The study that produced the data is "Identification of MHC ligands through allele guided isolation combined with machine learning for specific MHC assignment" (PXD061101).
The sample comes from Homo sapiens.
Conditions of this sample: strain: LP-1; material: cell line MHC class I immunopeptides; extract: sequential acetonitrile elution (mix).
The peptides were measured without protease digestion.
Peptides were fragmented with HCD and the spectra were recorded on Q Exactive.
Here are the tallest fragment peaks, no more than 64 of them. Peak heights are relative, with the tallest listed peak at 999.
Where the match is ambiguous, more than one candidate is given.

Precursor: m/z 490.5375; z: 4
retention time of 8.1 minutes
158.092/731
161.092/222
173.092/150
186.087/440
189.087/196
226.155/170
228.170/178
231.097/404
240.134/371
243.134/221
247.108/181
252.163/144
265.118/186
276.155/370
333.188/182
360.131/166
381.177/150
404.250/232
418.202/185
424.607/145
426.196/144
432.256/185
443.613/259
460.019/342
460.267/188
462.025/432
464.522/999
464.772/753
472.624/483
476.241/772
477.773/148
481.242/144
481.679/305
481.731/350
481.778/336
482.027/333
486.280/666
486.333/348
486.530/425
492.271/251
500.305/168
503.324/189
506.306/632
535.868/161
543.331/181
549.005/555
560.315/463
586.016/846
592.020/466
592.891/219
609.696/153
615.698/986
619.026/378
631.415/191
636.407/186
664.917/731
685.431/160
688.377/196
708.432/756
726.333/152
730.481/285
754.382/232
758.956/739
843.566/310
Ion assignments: y2+ (276.16), y3+ (404.25), y4++ (252.16), y5+ (631.42), y6+ (730.48), y7+ (843.57), y8++ (486.33), y9++ (535.87), y10++ (592.89), y11++ (636.41), y11+++ (424.61), y12++ (664.92), y12+++ (443.61), y13++ (708.43), y13+++ (472.62), y14++ (758.96), y14+++ (506.31), y15+++ (549.01), y16+++ (592.02), y17+++ (615.70), y17++++ (462.03), b2+ (186.09), b14+++ (486.28), b4-NH3+ (426.20), a2+ (158.09), internal TS-CO (161.09), internal TS (189.09), internal VK (228.17)
ID: NAEKTSGSNVKIVKVKKE
Chance of being right: 0.99
Not ruled out: nothing close
PTMs: none
Chemical formula: C84H151N25O28
Calculated monoisotopic mass: 1958.1160 Da
Explained intensity: 50%
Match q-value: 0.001
Protein match: ATP synthase F(1) complex subunit epsilon, mitochondrial (ATP5F1E, P56381)
Residues: 34-51
Taxon: Homo sapiens
Neutral mass: 1958.121 Da
Order not shown by the fragments: K17-E18
Probably mixed in: EYQGAVASR, charge 2, m/z 490.74; its peaks: y3+ (333.19), y4+ (432.26), y6+ (560.32), y7+ (688.38)